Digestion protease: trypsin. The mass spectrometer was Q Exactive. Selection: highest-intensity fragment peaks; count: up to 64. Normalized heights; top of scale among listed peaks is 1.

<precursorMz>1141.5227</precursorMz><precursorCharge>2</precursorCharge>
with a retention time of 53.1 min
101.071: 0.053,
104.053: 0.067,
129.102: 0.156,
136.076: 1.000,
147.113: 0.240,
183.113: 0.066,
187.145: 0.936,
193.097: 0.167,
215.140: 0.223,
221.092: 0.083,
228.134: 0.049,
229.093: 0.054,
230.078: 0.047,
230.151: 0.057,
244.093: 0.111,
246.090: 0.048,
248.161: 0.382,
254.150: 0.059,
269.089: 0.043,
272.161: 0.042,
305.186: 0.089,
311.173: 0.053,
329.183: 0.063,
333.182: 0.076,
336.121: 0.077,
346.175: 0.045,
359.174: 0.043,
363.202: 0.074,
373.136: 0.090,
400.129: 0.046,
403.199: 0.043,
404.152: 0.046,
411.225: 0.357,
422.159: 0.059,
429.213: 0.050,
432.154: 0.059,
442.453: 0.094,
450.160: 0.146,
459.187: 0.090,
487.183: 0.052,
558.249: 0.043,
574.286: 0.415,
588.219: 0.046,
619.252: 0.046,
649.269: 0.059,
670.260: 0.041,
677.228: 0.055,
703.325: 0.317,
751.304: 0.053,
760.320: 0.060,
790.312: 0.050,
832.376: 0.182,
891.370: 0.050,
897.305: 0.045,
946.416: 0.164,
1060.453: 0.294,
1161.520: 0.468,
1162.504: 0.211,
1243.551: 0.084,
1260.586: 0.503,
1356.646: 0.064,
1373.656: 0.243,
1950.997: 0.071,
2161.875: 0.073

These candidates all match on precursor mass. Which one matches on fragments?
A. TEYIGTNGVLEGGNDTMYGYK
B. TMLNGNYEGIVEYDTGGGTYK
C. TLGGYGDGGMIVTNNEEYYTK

TLGGYGDGGMIVTNNEEYYTK, choice C. b and y ions with a match: 1 for A, 3 for B and 14 for C.

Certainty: almost certain, 99%
Fragment annotation: 104.053 = imm(M); 129.102 = y1-H2O; 136.076 = imm(Y); 147.113 = y1; 187.145 = a2; 193.097 = int GY-CO; 215.140 = b2; 221.092 = int GY; 228.134 = int LGG; 229.093 = int NN; 230.078 = int GDG; 230.151 = y2-H2O; 244.093 = int NE; 246.090 = int GGM; 248.161 = y2; 254.150 = b3-H2O; 272.161 = b3; 311.173 = b4-H2O; 329.183 = b4; 336.121 = int YGD; 359.174 = int GGMI; 373.136 = int NEE; 411.225 = y3; 422.159 = int EEY; 429.213 = int VTNN; 459.187 = int TNNE; 487.183 = int NNEE; 574.286 = y4; 703.325 = y5; 760.320 = b9-H2O; 832.376 = y6; 891.370 = b10-H2O; 946.416 = y7; 1060.453 = y8; 1161.520 = y9; 1243.551 = y10-NH3; 1260.586 = y10; 1356.646 = y11-NH3; 1373.656 = y11